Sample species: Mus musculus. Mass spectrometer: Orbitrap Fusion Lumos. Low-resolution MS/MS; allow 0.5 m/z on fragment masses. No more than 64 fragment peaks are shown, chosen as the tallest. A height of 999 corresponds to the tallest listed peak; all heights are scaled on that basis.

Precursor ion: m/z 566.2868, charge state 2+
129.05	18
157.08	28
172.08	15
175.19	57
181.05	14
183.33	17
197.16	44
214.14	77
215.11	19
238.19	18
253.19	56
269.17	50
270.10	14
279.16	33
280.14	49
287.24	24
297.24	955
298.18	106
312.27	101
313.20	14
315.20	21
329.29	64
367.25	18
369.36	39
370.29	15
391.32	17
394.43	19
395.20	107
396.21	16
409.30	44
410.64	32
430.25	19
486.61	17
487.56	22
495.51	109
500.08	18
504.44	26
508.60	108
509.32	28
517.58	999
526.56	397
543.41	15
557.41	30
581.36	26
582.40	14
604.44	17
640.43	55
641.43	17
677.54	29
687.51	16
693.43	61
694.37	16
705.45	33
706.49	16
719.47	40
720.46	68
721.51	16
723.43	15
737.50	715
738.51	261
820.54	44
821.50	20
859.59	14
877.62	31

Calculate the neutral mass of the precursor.
1130.559 Da, from (m/z − 1.00728) × 2.

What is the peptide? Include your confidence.
RGT(+79.97)PPLTPGR (0.99)

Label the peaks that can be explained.
m/z 517.58: precursor-H3PO4++
m/z 297.24: b3-H3PO4
m/z 737.50: y7
m/z 738.51: y7 isotope
m/z 395.20: b3
m/z 720.46: y7-NH3
m/z 329.29: y3
m/z 175.19: y1
m/z 640.43: y6
m/z 197.16: b2-NH3
m/z 820.54: y8-H3PO4
m/z 719.47: y7-H2O
m/z 369.36: y7++
m/z 705.45: b7-H3PO4
m/z 877.62: y9-H3PO4
m/z 557.41: precursor-H2O++
m/z 157.08: y1-H2O
m/z 821.50: y8-H3PO4 isotope
m/z 604.44: b6-H3PO4
m/z 641.43: y6 isotope
m/z 706.49: b7-H3PO4 isotope
m/z 721.51: y7-NH3 isotope
m/z 396.21: b3 isotope
m/z 859.59: b9-H3PO4

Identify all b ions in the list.
b3.

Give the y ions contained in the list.
y1, y3, y6 and y7.

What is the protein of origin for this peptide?
Potassium/sodium hyperpolarization-activated cyclic nucleotide-gated channel 4 (Hcn4, O70507), residues 1069 to 1078.

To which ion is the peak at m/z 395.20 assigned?
It is b3 at m/z 395.20: the first 3 residues (RGT), charge 1+.